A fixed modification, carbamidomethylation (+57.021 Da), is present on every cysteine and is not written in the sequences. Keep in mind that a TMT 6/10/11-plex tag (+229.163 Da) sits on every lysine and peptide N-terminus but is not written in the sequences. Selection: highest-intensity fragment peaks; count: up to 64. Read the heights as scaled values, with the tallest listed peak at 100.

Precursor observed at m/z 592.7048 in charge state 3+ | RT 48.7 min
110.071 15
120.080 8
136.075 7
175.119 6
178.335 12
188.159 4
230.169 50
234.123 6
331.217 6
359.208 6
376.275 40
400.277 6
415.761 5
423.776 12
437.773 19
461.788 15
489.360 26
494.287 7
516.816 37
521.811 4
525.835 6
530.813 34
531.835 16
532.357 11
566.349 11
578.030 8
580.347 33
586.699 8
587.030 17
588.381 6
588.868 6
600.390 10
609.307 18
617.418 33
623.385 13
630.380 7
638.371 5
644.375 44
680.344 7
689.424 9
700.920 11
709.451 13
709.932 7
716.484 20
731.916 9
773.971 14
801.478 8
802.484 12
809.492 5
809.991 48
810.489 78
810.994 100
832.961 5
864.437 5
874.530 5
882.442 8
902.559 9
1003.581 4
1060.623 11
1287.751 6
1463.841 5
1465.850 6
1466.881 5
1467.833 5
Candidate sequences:
1. EKGTWVQLK | 98%
Molecular formula: C74[13C]12H141N16[15N]3O20
Theoretical neutral mass: 1775.0914 Da
Error: +0.7 ppm
Explained intensity: 39%
Protein's organism: Homo sapiens
Observed mass: 1775.093 Da
Residues the ladder does not order: K2-T4
Annotated peaks: 230.169 [whole tag]; 644.375 [b7 2+]; 376.275 [y1]; 530.813 [b5 2+]; 617.418 [y3]; 580.347 [b6 2+]; 489.360 [y2]; 437.773 [b4 2+]; 587.030 [precursor-NH3 3+]; 709.451 [y8 2+]; 700.920 [b8 2+]; 1060.623 [b5]; 600.390 [y3-NH3]; 902.559 [y5]; 586.699 [precursor-H2O 3+]; 331.217 [a1]; 359.208 [b1]; 1287.751 [b7]; 874.530 [b4]; 521.811 [b5-H2O 2+]

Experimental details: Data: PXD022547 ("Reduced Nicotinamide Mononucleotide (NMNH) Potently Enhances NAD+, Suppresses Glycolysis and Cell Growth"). Source species: Homo sapiens. The sample was digested using trypsin. Tandem mass spectra were obtained on Orbitrap Fusion Lumos by means of HCD fragmentation.